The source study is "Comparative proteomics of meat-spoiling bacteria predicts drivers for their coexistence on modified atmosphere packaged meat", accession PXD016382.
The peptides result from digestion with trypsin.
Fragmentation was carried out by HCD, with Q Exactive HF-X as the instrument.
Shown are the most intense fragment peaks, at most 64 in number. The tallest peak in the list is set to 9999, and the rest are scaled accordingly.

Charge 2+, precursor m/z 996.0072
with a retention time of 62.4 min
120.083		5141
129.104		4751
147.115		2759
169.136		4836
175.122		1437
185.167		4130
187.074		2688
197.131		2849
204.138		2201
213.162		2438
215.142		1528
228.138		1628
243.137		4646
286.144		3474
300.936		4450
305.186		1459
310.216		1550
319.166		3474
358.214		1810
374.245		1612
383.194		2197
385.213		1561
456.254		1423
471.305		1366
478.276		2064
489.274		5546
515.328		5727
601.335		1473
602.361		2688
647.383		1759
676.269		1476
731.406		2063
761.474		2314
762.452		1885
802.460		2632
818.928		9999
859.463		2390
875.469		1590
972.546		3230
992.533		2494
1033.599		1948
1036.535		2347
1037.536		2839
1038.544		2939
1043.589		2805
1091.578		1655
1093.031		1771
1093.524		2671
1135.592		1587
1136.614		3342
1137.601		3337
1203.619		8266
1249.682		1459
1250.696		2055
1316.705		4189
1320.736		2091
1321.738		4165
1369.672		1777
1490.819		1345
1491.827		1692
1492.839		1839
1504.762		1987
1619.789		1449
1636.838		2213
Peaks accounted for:
  147.115 y1 +K
  204.138 y2 +G
  319.166 y3 +D
  489.274 y5 +GI
  602.361 y6 +L
  731.406 y7 +E
  859.463 y8 +Q
  972.546 y9 +L
  1043.589 y10 +A
  1203.619 y11 +C[Carbamidomethyl]
  1316.705 y12 +I
  1504.762 y14 +GM
  187.074 b2 +GE
  286.144 b3 +V
  129.104 y1-H2O
Top hit: GEVSNGMIC[Carbamidomethyl]ALQELGIDGK - 90%
Molecular formula: C82H139N23O30S2; Monoisotopic mass: 1989.9500 Da; Precursor mass error: +25.0 ppm; Explained intensity: 30%; Bonds covered: 14 of 18; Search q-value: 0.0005; From protein: Phenylalanine--tRNA ligase beta subunit (pheT, A0A1D2L887); Location: 113-131; Stretches of unproven order: G1-E2, S4-N5, G6-M7, G15-I16